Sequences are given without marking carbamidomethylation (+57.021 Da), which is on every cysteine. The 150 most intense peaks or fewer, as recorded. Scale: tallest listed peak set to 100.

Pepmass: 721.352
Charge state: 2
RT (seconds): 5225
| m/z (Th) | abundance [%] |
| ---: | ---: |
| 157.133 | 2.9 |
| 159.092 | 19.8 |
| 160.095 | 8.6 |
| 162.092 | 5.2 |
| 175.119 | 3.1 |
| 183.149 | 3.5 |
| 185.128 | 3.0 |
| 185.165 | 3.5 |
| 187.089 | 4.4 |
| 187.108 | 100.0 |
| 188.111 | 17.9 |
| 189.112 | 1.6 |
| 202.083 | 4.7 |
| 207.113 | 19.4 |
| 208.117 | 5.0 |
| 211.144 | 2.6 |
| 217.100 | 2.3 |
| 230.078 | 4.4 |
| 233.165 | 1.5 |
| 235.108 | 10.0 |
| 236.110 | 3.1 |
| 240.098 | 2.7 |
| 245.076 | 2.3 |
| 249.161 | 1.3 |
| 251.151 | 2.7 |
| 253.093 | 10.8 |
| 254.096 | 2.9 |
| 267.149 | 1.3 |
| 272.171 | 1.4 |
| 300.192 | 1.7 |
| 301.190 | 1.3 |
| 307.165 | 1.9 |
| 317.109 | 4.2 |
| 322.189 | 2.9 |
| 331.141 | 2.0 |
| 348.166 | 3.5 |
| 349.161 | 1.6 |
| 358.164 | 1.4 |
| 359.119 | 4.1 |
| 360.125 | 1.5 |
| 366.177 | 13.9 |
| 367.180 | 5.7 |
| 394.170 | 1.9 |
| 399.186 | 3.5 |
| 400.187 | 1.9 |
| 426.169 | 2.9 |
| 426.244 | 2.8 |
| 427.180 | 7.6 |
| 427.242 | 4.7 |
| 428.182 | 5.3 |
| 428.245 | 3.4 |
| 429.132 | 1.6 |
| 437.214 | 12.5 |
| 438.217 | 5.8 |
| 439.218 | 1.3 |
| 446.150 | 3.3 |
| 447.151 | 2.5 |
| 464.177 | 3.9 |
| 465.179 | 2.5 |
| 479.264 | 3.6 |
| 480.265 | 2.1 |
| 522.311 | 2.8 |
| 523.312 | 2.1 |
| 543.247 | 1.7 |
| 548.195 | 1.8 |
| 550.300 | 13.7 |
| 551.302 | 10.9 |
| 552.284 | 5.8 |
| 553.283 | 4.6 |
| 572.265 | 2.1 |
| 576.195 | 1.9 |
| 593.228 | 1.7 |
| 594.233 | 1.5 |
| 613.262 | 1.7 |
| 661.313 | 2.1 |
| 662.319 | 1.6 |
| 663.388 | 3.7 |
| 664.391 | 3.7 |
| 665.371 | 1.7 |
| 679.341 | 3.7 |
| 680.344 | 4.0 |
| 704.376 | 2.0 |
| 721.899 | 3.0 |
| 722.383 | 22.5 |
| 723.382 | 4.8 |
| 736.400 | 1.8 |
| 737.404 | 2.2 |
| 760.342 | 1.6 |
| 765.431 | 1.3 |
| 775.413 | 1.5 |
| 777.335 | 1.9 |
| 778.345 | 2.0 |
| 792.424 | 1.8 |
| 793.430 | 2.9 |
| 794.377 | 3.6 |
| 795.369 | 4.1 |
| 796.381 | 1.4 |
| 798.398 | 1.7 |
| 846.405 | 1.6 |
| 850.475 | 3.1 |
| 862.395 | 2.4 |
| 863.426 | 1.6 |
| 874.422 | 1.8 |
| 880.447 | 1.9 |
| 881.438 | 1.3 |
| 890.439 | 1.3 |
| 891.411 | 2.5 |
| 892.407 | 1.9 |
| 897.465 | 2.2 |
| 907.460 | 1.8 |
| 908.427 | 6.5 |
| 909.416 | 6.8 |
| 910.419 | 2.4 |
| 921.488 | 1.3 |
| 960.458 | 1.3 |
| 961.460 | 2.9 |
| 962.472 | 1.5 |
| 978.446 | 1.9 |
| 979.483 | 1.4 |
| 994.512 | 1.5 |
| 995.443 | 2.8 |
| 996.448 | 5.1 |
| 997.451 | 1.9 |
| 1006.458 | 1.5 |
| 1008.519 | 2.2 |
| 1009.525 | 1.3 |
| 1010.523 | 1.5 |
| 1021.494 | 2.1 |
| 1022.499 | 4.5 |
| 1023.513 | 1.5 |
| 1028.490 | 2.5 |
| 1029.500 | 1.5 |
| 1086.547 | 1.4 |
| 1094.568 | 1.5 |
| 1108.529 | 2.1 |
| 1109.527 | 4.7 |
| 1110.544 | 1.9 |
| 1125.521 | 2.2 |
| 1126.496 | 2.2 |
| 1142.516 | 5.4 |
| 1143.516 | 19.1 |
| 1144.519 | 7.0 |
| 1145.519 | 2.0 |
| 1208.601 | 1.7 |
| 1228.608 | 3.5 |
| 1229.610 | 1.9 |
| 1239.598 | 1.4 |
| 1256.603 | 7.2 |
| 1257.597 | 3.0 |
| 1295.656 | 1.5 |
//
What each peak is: y2+ (187.108), y3+ (300.192), y5+ (552.284), y6+ (665.371), y7+ (736.400), b2+ (235.108), b4+ (464.177), b5+ (593.228), b7+ (777.335), b8+ (890.439), b10+ (1142.516), b2-H2O+ (217.100), b3-H2O+ (331.141), b5-NH3+ (576.195), a2+ (207.113), internal SND (317.109), internal ALH (322.189), internal DEI (358.164), internal NDE (359.119), internal LHD (366.177), internal ALHD (437.214), internal SNDE (446.150), internal LHDL (479.264), y2+ isotope (188.111), a2+ isotope (208.117), b2+ isotope (236.110), internal NDE isotope (360.125), internal LHD isotope (367.180), internal ALHD isotope (438.217), internal ALHD 2nd isotope (439.218), b4+ isotope (465.179), internal LHDL isotope (480.265)
Candidate: FSNDEIALHDLPA, probability 99%
Modified residues: none | Molecular formula: C64H96N16O22 | Intensity explained: 39% | Bonds covered: 8 of 12 | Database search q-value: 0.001 | Protein match: Egg-specific protein (693022, Q17219) | Location: 296-308 | Peptide ends: one end was not made by the enzyme

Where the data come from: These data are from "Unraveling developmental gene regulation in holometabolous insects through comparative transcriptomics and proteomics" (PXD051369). The sample was prepared from Bombyx mori. Conditions of this sample: material: whole animal; time: egg, freshly laid (white); stage: egg. Peptides were generated by digestion with trypsin. Instrument: Orbitrap Exploris 480 (fragmentation by HCD).